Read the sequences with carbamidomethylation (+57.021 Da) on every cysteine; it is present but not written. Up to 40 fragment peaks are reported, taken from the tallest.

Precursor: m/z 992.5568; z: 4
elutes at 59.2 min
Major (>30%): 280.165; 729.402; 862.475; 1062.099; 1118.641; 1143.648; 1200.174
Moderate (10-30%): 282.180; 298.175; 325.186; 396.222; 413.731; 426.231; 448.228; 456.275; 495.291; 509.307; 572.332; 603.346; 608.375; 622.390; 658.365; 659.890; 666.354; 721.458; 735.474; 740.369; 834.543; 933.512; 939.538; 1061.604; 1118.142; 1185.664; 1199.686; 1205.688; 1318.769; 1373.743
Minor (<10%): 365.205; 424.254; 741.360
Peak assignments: 280.165: PVT-H2O internal | 282.180: PLA internal | 298.175: PVT internal | 325.186: PVQ internal | 396.222: PVQA internal | 424.254: b4 | 426.231: LNPT internal | 448.228: PVHN internal | 495.291: b5 | 509.307: PVQAL internal | 572.332: y11 2+ | 608.375: b6 | 622.390: PVQALL internal | 658.365: PVHNPI internal | 666.354: y6 | 721.458: b7 | 740.369: PTHQIY internal | 834.543: b8 | 862.475: y8 | 933.512: y9 | 1061.604: b19 2+ | 1062.099: b19 2+ 13C | 1118.142: b20 2+ | 1118.641: b20 2+ 13C | 1143.648: y11 | 1205.688: b11 | 1318.769: b12 | 1373.743: y13
Interpretation: VPVQALLLNQELLLNPTHQIYPVTQ(deam)PLAPVHNPISV
Estimated confidence: 70%
Other contenders: VPVQALLLNQELLLNPTHQIYPVTQPLAPVHNPISV via the M+1 peak [10%]; VPVQALLLNQELLLN(deam)PTHQIYPVTQPLAPVHNPISV [5%]
Protein: Beta-casein (CSN2, P05814) | Protein positions: 191-226 | Measured neutral mass: 3966.198 Da

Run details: Sample origin: Homo sapiens. Recorded for this sample: material: breast milk. MS2 fragmentation method: HCD.